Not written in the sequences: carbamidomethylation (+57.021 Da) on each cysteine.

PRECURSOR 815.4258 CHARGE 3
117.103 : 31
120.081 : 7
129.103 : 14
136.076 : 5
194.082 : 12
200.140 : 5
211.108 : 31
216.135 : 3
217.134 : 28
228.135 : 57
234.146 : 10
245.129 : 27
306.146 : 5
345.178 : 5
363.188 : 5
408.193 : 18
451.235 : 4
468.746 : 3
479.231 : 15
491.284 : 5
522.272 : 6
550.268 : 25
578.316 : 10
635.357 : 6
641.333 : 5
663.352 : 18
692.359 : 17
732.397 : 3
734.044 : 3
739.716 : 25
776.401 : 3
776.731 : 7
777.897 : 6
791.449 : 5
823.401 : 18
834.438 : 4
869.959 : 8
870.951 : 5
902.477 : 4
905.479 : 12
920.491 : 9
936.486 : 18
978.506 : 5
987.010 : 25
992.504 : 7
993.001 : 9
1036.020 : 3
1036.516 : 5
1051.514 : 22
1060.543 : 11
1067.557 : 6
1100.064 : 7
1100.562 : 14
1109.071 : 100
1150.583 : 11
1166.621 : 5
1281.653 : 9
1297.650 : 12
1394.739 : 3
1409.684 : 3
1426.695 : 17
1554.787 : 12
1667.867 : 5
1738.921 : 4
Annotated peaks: y(2) 234.146, y(3) 363.188, y(4) 491.284, y(5) 578.316, y(6) 692.359, y(7) 823.401, y(8) 936.486, y(8)²⁺ 468.746, y(9) 1051.514, y(10) 1150.583, y(11) 1297.650, y(12) 1426.695, y(13) 1554.787, y(13)²⁺ 777.897, y(14) 1667.867, y(14)²⁺ 834.438, y(15) 1738.921, y(15)²⁺ 869.959, y(16)²⁺ 905.479, y(17)²⁺ 987.010, y(18)²⁺ 1060.543, y(19)²⁺ 1109.071, y(19)³⁺ 739.716, b(2) 228.135, y(1)-H2O 129.103, y(2)-H2O 216.135, y(3)-H2O 345.178, y(19)-H2O²⁺ 1100.064, y(19)-NH3²⁺ 1100.562, b(2)-NH3 211.108, a(2) 200.140, int(PF-CO) 217.134, int(PF) 245.129, int(YAA) 306.146, int(PFY) 408.193, int(PFYA) 479.231, int(PFYAA) 550.268, int(PFYAAL) 663.352, imm F 120.081, imm Y 136.076
Candidates:
  VQPFYAALKEFVDLMNSKESK (confidence 99%)
Theoretical neutral mass: 2443.2457 Da
Precursor error: +4.0 ppm
Bonds covered: 18 of 20
Protein: Gamma-butyrobetaine dioxygenase (BBOX1, O75936)
Location: 307-327

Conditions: The biological source of the sample is Homo sapiens. For digestion, trypsin was used. The fragmentation method was HCD.